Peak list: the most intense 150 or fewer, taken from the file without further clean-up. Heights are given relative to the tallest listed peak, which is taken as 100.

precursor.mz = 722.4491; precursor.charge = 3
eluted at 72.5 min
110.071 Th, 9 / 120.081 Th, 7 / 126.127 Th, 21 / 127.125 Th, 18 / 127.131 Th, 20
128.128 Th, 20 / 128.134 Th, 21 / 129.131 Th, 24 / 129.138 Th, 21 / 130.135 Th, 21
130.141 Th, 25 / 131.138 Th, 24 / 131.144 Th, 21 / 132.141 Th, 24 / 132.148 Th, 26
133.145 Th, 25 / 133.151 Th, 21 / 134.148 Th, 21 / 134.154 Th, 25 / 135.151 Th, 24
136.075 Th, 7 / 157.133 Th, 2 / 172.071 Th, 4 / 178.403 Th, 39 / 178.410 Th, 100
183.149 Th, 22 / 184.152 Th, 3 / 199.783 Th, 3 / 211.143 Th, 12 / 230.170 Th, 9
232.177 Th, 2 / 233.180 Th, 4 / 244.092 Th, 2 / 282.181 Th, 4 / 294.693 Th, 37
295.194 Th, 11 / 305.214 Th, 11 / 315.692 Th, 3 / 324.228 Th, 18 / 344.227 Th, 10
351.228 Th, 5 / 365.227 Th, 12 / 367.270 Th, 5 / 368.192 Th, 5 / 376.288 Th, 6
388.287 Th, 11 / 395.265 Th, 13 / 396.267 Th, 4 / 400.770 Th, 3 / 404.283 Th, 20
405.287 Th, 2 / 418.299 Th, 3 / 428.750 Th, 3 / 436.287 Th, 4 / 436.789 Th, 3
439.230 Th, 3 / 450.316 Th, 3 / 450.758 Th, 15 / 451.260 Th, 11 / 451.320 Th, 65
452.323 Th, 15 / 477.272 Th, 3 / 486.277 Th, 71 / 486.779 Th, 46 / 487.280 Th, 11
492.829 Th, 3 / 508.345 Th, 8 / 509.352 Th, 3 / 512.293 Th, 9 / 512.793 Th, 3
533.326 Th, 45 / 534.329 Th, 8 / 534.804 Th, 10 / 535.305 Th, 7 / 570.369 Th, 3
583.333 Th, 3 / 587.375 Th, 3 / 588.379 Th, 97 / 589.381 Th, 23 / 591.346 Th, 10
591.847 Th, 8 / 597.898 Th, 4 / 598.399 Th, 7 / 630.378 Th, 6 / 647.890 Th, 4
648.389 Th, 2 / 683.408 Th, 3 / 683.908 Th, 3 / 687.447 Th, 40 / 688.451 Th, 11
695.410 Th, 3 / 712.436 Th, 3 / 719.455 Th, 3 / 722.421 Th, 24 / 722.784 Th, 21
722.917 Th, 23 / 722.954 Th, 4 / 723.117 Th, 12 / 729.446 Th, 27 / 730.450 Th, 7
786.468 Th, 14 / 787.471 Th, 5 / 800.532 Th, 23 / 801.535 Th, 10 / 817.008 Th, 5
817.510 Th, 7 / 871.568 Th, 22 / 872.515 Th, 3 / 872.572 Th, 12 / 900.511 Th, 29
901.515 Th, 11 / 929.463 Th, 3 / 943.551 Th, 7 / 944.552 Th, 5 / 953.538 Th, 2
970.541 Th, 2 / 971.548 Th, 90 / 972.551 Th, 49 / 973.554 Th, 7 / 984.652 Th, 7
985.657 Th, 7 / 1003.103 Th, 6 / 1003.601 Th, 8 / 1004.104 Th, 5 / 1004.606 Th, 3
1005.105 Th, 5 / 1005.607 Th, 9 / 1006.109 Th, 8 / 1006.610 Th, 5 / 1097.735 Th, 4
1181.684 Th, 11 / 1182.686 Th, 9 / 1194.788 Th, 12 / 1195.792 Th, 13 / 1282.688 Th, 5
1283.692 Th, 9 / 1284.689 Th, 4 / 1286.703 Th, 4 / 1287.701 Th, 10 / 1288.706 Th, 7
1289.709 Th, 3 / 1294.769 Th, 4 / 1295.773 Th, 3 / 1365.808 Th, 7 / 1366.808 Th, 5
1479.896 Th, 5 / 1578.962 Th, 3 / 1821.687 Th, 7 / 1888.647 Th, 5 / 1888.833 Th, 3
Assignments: 451.320 (y_1 +K(tmtpro)); 588.379 (y_2 +H); 294.693 (y_2++); 687.447 (y_3 +V); 344.227 (y_3++); 800.532 (y_4 +L); 400.770 (y_4++); 871.568 (y_5 +A); 436.287 (y_5++); 984.652 (y_6 +L); 492.829 (y_6++); 1097.735 (y_7 +L); 1194.788 (y_8 +P); 597.898 (y_8++); 817.008 (y_13++); 404.283 (b_1 +(tmtpro)-V); 533.326 (b_2 +E); 630.378 (b_3 +P); 729.446 (b_4 +V); 786.468 (b_5 +G); 900.511 (b_6 +N); 971.548 (b_7 +A); 1181.684 (b_9 +PL); 1294.769 (b_10 +L); 1365.808 (b_11 +A); 570.369 (y_2-H2O); 953.538 (b_7-H2O); 376.288 (a_1); 872.515 (a_6); 943.551 (a_7); 172.071 (internal GN); 183.149 (internal PL-CO); 211.143 (internal PL); 282.181 (internal APL); 324.228 (internal PLL); 368.192 (internal PVGN); 395.265 (internal APLL); 439.230 (internal PVGNA); 110.071 (imm H); 305.214 (intact tag); 126.127 (reporter); 127.125 (reporter); 127.131 (reporter); 128.128 (reporter); 128.134 (reporter); 129.131 (reporter); 129.138 (reporter); 130.135 (reporter); 130.141 (reporter); 131.138 (reporter); 131.144 (reporter); 132.141 (reporter); 132.148 (reporter); 133.145 (reporter); 133.151 (reporter); 134.148 (reporter); 134.154 (reporter); 135.151 (reporter); 184.152 (internal PL-CO M+1); 295.194 (y_2++ M+1); 396.267 (internal APLL M+1); 405.287 (b_1 M+1); 436.789 (y_5++ M+1); 452.323 (y_1 M+1); 534.329 (b_2 M+1); 589.381 (y_2 M+1); 598.399 (y_8++ M+1); 688.451 (y_3 M+1); 730.450 (b_4 M+1); 787.471 (b_5 M+1); 801.535 (y_4 M+1); 817.510 (y_13++ M+1); 872.572 (y_5 M+1); 901.515 (b_6 M+1); 944.552 (a_7 M+1); 972.551 (b_7 M+1); 973.554 (b_7 M+2); 985.657 (y_6 M+1); 1182.686 (b_9 M+1); 1195.792 (y_8 M+1); 1295.773 (b_10 M+1); 1366.808 (b_11 M+1)
Peptide call: (tmtpro)-VEPVGNAPLLALVHK(tmtpro)
Estimated probability: 99%
Close rivals: none found
PTMs: a TMTpro tag on the N-terminus and a TMTpro tag on K15; Chemical formula: C88[13C]14H171N21[15N]4O25; Share of listed intensity explained: 67%; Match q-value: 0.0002; Source protein: E3 ubiquitin-protein ligase TRIP12 (TRIP12, Q14669)

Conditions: The sample derives from Homo sapiens. The digest was prepared with trypsin. Which instrument and fragmentation? Orbitrap Fusion Lumos and HCD.